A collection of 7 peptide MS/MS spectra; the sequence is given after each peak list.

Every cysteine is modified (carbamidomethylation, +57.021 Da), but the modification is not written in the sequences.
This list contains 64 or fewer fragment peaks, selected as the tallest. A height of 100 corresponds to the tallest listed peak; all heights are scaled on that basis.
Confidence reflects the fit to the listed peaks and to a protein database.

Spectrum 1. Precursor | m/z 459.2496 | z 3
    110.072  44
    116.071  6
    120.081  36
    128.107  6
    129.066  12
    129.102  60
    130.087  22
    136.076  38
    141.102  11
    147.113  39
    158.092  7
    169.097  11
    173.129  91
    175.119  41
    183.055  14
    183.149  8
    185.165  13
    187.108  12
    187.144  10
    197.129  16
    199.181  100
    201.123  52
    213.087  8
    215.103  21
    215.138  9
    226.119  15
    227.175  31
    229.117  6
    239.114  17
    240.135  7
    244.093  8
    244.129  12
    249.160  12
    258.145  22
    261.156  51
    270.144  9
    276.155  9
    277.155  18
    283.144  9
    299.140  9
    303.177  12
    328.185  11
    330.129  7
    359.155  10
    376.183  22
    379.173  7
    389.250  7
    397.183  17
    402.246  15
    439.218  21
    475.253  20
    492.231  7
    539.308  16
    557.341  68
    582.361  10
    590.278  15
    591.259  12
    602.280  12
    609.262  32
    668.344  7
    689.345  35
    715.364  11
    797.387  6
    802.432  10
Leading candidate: HTSAPDPIPATIR
Est. probability: 0.85
Explained intensity: 18%
Residues whose order the peaks leave open: H1-T2, S3-A4, P5-D6, P7-I8, P9-A10, T11-I12
Fragment matches: 110.07 = Imm-H, 158.09 = y(1)-NH3, 175.12 = y(1), 239.11 = b(2), 379.17 = b(4)-H2O, 389.25 = y(3), 397.18 = b(4), 557.34 = y(5), 609.26 = b(6)

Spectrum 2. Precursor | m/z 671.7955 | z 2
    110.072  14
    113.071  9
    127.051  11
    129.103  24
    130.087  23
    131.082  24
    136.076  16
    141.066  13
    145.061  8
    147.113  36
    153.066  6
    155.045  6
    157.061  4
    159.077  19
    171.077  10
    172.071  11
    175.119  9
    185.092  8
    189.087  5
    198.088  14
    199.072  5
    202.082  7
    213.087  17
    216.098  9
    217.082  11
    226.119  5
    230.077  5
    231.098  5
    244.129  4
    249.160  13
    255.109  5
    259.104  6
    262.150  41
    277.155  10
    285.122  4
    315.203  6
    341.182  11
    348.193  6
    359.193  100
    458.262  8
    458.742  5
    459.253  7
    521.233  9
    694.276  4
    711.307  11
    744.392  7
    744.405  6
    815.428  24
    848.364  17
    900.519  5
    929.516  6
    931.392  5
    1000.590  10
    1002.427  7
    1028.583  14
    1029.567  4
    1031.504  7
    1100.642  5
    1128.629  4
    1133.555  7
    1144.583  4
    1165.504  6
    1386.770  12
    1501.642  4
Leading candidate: IYAM(ox)HW(kyn)GSDSR
Est. probability: 0.90
Explained intensity: 21%
Residues whose order the peaks leave open: I1-Y2, G7-D9
Fragment matches: 110.07 = Imm-H, 136.08 = Imm-Y, 175.12 = y(1), 249.16 = a(2), 262.15 = y(2), 277.16 = b(2), 348.19 = b(3), 521.23 = y(5), 694.28 = y(6)-NH3, 711.31 = y(6), 848.36 = y(7), 1165.50 = y(10)-CH4SO

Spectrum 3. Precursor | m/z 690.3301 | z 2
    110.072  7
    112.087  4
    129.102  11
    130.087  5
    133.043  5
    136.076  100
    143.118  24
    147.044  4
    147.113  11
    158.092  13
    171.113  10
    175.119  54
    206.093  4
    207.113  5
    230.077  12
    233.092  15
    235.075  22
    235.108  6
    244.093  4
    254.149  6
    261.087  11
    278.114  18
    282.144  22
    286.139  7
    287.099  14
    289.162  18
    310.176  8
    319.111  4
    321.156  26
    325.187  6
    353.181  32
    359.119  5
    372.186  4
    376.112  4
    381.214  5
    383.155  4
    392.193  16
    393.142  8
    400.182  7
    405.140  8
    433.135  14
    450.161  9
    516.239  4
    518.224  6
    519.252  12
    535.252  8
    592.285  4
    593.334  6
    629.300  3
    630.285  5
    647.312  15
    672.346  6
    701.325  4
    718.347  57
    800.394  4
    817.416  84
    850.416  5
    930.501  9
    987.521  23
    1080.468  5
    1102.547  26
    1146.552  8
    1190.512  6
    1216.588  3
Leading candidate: YNDGIVAQTENR
Est. probability: 0.99
Explained intensity: 66%
Taxon: Spodoptera frugiperda
Termini: one end was not made by the enzyme
Residues whose order the peaks leave open: T9-E10
Fragment matches: 112.09 = Imm-R-NH3, 136.08 = Imm-Y, 143.12 = int GI-CO, 158.09 = y(1)-NH3, 171.11 = int GI, 175.12 = y(1), 230.08 = int ND, 244.09 = int EN, 261.09 = b(2)-NH3, 278.11 = b(2), 286.14 = int DGI, 287.10 = int NDG, 289.16 = y(2), 376.11 = b(3)-NH3, 393.14 = b(3), 400.18 = int NDGI, 433.14 = b(4)-NH3, 450.16 = b(4), 519.25 = y(4), 629.30 = y(5)-H2O, 630.29 = y(5)-NH3, 647.31 = y(5), 701.33 = y(6)-NH3, 718.35 = y(6), 800.39 = y(7)-NH3, 817.42 = y(7), 930.50 = y(8), 987.52 = y(9), 1102.55 = y(10), 1216.59 = y(11)

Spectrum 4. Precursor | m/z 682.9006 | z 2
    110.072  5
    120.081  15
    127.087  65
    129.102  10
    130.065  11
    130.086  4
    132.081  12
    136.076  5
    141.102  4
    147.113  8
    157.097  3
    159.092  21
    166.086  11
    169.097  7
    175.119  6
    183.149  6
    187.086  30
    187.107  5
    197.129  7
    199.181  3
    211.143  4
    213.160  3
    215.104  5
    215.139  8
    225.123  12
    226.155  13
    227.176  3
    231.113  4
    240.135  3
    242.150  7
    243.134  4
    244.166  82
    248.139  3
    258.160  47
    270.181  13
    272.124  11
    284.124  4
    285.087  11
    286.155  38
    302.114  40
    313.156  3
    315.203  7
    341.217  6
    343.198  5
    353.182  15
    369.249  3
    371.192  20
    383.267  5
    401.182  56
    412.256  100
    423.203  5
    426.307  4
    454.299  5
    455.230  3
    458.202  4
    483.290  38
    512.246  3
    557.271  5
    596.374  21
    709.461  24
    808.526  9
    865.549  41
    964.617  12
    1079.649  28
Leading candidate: VWDVGVLLAPAPK
Est. probability: 0.99
Explained intensity: 71%
Taxon: Spodoptera frugiperda
Residues whose order the peaks leave open: V1-W2
Fragment matches: 129.10 = y(1)-H2O, 130.09 = y(1)-NH3, 141.10 = int AP-CO, 147.11 = y(1), 157.10 = int VG, 159.09 = Imm-W, 169.10 = int AP, 187.11 = int DV-CO, 199.18 = int LL-CO, 213.16 = int VL, 215.10 = int DV, 226.16 = y(2)-H2O, 227.18 = int LL, 240.14 = int APA, 244.17 = y(2), 258.16 = a(2), 270.18 = int GVL, 272.12 = int DVG, 286.16 = b(2), 302.11 = int WD, 315.20 = y(3), 369.25 = int VGVL, 371.19 = int DVGV, 383.27 = int GVLL, 401.18 = b(3), 412.26 = y(4), 458.20 = int WDVG, 483.29 = y(5), 557.27 = b(5), 596.37 = y(6), 709.46 = y(7), 808.53 = y(8), 865.55 = y(9), 964.62 = y(10), 1079.65 = y(11)

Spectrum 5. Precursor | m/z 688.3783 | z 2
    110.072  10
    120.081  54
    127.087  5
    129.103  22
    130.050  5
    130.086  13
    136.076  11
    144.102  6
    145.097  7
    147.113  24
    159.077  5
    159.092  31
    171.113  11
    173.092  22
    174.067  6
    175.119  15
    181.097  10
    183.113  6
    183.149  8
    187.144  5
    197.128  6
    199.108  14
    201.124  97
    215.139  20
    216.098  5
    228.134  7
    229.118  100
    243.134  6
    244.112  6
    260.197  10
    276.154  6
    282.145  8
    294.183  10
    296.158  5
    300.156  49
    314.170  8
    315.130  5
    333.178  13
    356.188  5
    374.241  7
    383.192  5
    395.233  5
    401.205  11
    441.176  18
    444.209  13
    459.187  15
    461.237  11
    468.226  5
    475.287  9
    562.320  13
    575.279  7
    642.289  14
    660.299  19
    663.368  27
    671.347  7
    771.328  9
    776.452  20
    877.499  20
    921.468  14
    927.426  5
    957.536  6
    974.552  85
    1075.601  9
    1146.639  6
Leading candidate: DLATPTLTSTNLK isolated at M+1
Est. probability: 0.99
Explained intensity: 63%
Residues whose order the peaks leave open: D1-L2
Fragment matches: 129.10 = y(1)-H2O, 130.09 = y(1)-NH3, 145.10 = int AT-CO, 147.11 = y(1), 171.11 = int TP-CO, 173.09 = int AT, 181.10 = int TP-H2O, 187.14 = int TL-CO, 197.13 = int TL-H2O, 199.11 = int TP, 201.12 = a(2), 215.14 = int TL, 216.10 = int TN, 228.13 = int NL, 229.12 = b(2), 260.20 = y(2), 282.15 = b(3)-H2O, 300.16 = b(3), 374.24 = y(3), 383.19 = b(4)-H2O, 401.21 = b(4), 475.29 = y(4), 562.32 = y(5), 663.37 = y(6), 776.45 = y(7), 877.50 = y(8), 974.55 = y(9), 1075.60 = y(10), 1146.64 = y(11)

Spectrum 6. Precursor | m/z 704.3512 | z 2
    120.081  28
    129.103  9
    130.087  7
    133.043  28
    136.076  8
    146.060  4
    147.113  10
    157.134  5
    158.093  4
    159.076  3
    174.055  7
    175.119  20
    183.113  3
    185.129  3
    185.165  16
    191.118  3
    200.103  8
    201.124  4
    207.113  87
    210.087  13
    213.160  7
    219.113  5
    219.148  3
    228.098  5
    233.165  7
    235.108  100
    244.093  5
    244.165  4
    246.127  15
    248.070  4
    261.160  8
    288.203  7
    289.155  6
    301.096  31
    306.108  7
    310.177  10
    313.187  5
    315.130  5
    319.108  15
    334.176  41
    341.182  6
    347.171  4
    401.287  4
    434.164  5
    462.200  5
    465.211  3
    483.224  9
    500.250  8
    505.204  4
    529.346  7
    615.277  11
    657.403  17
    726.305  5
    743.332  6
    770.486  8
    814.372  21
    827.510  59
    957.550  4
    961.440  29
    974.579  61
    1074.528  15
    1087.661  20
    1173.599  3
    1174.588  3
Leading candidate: SFVIFAQDW(kyn)YK
Est. probability: 0.90
Explained intensity: 57%
Residues whose order the peaks leave open: S1-F2
Fragment matches: 120.08 = Imm-F, 129.10 = y(1)-H2O, 130.09 = y(1)-NH3, 136.08 = Imm-Y, 147.11 = y(1), 185.17 = int VI-CO, 191.12 = int FA-CO, 200.10 = int AQ, 207.11 = a(2), 213.16 = int VI, 219.11 = int FA, 233.17 = int IF-CO, 235.11 = b(2), 244.09 = int QD, 261.16 = int IF, 306.11 = int DW(kyn), 310.18 = y(2), 315.13 = int AQD, 334.18 = b(3), 347.17 = int FAQ, 434.16 = int QDW(kyn), 462.20 = int FAQD, 483.22 = y(3)-NH3, 500.25 = y(3), 505.20 = int AQDW(kyn), 615.28 = y(4), 726.31 = y(5)-NH3, 743.33 = y(5), 814.37 = y(6), 961.44 = y(7), 1074.53 = y(8), 1173.60 = y(9)

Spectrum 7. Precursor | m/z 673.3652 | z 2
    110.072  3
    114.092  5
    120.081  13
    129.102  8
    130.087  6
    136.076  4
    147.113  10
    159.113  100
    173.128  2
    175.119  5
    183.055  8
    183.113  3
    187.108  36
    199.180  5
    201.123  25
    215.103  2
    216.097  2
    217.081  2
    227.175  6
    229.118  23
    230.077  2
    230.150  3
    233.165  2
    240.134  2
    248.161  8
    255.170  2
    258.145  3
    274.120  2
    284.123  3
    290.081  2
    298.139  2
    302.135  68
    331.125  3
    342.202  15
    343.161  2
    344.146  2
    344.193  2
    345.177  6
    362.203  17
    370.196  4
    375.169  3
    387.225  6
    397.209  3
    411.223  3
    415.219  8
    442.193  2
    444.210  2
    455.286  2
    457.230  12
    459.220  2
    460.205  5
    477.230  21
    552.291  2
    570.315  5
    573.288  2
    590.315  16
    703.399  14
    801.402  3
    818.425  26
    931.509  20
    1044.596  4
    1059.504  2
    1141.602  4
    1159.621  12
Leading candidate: SVDLLDLLDNTK
Est. probability: 0.99
Explained intensity: 86%
Termini: one end was not made by the enzyme
Residues whose order the peaks leave open: S1-V2
Fragment matches: 129.10 = y(1)-H2O, 130.09 = y(1)-NH3, 147.11 = y(1), 159.11 = a(2), 187.11 = b(2), 199.18 = int LL-CO, 201.12 = int DL-CO, 215.10 = int VD, 216.10 = int NT, 227.18 = int LL, 229.12 = int DL, 230.08 = int DN, 230.15 = y(2)-H2O, 248.16 = y(2), 284.12 = b(3)-H2O, 302.14 = b(3), 331.13 = int DNT, 342.20 = int DLL, 343.16 = int LDN, 344.19 = y(3)-H2O, 345.18 = y(3)-NH3, 362.20 = y(3), 387.23 = a(4), 397.21 = b(4)-H2O, 415.22 = b(4), 444.21 = int LDNT, 455.29 = int LLDL, 457.23 = int DLLD, 459.22 = y(4)-H2O, 460.21 = y(4)-NH3, 477.23 = y(4), 573.29 = y(5)-NH3, 590.32 = y(5), 703.40 = y(6), 801.40 = y(7)-NH3, 818.43 = y(7), 931.51 = y(8), 1044.60 = y(9), 1141.60 = y(10)-H2O, 1159.62 = y(10)

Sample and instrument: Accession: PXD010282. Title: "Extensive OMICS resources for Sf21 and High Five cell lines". The study's record names Spodoptera frugiperda and Trichoplusia ni. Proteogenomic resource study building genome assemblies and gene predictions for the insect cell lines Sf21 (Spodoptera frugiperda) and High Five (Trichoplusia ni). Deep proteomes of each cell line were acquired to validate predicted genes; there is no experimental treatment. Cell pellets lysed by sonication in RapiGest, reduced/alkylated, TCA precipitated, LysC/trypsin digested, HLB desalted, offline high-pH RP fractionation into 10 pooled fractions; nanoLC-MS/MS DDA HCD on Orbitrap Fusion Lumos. For digestion, trypsin was used. Fragments with a clear isotope pattern were recalculated as singly charged ions.